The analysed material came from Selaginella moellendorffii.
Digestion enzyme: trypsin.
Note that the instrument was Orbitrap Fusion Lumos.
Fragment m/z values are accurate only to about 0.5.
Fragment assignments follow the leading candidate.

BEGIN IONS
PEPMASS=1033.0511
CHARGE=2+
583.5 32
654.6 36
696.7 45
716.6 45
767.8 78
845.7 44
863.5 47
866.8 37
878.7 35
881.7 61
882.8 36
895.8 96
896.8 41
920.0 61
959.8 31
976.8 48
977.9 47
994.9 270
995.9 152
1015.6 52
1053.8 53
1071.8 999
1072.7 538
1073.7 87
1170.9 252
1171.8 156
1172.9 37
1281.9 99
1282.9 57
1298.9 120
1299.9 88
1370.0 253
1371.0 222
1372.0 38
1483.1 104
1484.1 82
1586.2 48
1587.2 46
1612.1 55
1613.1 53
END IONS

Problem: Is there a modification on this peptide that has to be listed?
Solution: Modifications to report: none.

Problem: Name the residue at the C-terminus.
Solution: Lysine, i.e. K.

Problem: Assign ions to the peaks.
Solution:
b(5): 583.5
b(6): 696.7
y(6): 716.6
b(7): 767.8
y(7): 845.7
b(8)-NH3: 878.7
b(8): 895.8
b(8) 13C: 896.8
y(16)++: 920.0
b(9)-H2O: 976.8
b(9): 994.9
b(9) 13C: 995.9
y(9)-H2O: 1053.8
y(9): 1071.8
y(9) 13C: 1072.7
y(10): 1170.9
y(10) 13C: 1171.8
y(11)-NH3: 1281.9
y(11)-NH3 13C: 1282.9
y(11): 1298.9
y(11) 13C: 1299.9
y(12): 1370.0
y(12) 13C: 1371.0
y(13): 1483.1
y(13) 13C: 1484.1
b(14): 1586.2
b(14) 13C: 1587.2
y(14): 1612.1
y(14) 13C: 1613.1

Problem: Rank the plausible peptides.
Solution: VQLLEIAQVPEEHVGEFK
Match probability: 99%
Other candidates: none